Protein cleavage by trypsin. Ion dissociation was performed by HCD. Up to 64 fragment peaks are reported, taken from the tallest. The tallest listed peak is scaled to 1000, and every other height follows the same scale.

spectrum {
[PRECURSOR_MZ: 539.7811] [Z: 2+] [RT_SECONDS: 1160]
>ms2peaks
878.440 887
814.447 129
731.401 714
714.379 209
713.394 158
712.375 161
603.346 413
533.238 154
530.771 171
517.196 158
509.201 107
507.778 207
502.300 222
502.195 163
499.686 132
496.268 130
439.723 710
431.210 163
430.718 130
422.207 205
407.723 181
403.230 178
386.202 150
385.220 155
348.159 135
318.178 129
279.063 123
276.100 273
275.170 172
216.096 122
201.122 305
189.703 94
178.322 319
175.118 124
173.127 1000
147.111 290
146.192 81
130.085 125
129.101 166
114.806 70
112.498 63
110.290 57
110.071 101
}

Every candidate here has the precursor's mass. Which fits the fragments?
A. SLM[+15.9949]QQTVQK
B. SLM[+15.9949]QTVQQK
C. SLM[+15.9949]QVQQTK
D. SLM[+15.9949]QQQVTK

Option B, SLM[+15.9949]QTVQQK. Count of matched b and y ions: 9 for A, 11 for B, 8 for C and 8 for D.

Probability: 0.99
Peak annotations: 129.101 y1-H2O, 130.085 y1-NH3, 147.111 y1, 173.127 a2, 201.122 b2, 275.170 y2, 276.100 M[+15.9949]Q internal, 348.159 b3, 385.220 y3-H2O, 386.202 y3-NH3, 403.230 y3, 407.723 y7-CH4SO(2+), 430.718 y7-H2O(2+), 431.210 y7-NH3(2+), 439.723 y7(2+), 496.268 y8(2+), 502.300 y4, 507.778 precursor-CH4SO(2+), 530.771 precursor-H2O(2+), 603.346 y5, 713.394 y6-H2O, 714.379 y6-NH3, 731.401 y6, 814.447 y7-CH4SO, 878.440 y7